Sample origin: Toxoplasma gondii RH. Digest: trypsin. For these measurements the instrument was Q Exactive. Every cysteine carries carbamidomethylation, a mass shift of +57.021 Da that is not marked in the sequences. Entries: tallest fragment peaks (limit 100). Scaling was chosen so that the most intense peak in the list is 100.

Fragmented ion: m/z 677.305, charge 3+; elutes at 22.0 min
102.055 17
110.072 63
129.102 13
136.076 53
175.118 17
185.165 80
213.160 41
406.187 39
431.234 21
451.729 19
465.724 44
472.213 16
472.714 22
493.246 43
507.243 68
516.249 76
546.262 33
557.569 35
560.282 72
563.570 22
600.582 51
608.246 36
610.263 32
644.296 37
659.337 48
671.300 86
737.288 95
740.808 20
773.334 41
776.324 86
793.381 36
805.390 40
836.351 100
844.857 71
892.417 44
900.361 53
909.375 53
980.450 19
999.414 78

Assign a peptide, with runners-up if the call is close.
LVEHAGADHTYVESDCAR
Probability: 99%
Also possible: none

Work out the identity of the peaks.
| m/z | ion |
|---|---|
| 175.118 | y(1) |
| 406.187 | y(3) |
| 608.246 | y(5) |
| 737.288 | y(6) |
| 836.351 | y(7) |
| 999.414 | y(8) |
| 740.808 | y(13)++ |
| 776.324 | y(14)++ |
| 844.857 | y(15)++ |
| 563.570 | y(15)+++ |
| 909.375 | y(16)++ |
| 213.160 | b(2) |
| 793.381 | b(8) |
| 465.724 | b(9)++ |
| 516.249 | b(10)++ |
| 610.263 | y(10)-H2O++ |
| 900.361 | y(16)-H2O++ |
| 507.243 | b(10)-H2O++ |
| 185.165 | a(2) |
| 671.300 | p-H2O+++ |
| 102.055 | Imm-E |
| 110.072 | Imm-H |
| 136.076 | Imm-Y |